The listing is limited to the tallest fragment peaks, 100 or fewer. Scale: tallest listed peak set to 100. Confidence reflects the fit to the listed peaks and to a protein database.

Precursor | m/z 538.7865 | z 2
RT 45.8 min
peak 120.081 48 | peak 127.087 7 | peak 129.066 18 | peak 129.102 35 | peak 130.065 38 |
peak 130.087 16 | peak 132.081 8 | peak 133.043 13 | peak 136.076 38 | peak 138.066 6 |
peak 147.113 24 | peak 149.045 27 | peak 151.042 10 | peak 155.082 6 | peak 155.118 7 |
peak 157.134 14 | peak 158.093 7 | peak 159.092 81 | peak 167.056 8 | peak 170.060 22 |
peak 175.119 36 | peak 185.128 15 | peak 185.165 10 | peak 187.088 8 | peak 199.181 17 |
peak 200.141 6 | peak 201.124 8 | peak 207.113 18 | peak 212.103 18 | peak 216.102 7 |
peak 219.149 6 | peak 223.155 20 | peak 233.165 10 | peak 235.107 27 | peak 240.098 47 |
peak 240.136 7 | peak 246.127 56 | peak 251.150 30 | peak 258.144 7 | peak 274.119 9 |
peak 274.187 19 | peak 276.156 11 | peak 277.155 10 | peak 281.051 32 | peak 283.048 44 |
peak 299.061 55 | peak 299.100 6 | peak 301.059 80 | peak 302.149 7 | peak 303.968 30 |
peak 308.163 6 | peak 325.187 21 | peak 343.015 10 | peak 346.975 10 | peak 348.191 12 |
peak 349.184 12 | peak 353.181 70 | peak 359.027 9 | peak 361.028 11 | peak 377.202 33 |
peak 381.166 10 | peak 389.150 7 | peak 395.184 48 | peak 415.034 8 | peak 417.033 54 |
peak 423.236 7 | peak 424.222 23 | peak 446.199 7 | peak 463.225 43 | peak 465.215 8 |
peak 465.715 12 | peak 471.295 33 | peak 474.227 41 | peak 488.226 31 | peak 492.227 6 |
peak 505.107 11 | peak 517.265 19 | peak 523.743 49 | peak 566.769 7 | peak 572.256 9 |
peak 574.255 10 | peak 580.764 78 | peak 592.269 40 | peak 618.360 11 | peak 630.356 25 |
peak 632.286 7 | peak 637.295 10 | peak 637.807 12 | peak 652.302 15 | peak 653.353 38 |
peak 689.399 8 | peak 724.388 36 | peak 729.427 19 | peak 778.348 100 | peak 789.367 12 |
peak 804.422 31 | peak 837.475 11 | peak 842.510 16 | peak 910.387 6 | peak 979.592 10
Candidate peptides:
#1 [-17.0265]-QQLALYTEK (near certain)
Chemical formula: C49H77N11O16 | Intensity explained: 19% | Backbone bonds with an ion: 6 of 8 | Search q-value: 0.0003 | Protein match: Alpha-taxilin (TXLNA, P40222) | Observed mass: 1075.558 Da | Residues the ladder does not order: Q1-Q2, L5-Y6
Peaks accounted for: 353.181 (b3), 240.098 (b2), 136.076 (immonium Y), 653.353 (y5), 724.388 (y6), 129.102 (y1-H2O), 377.202 (y3), 147.113 (y1), 424.222 (b4), 325.187 (a3), 212.103 (a2), 130.087 (y1-NH3), 276.156 (y2), 837.475 (y7), 258.144 (y2-H2O)

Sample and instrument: The sample analysed here came from Homo sapiens. Sample details: strain: RD cell line; EV-A71 strain H; material: cells; medium: DMEM with 2% FBS; treatment: EV-A71 infection + Pien Tze Huang; dose: 20 µg/mL Pien Tze Huang; MOI 0.01; time: 24 h. Cleavage enzyme: trypsin. Instrument: Q Exactive HF, HCD.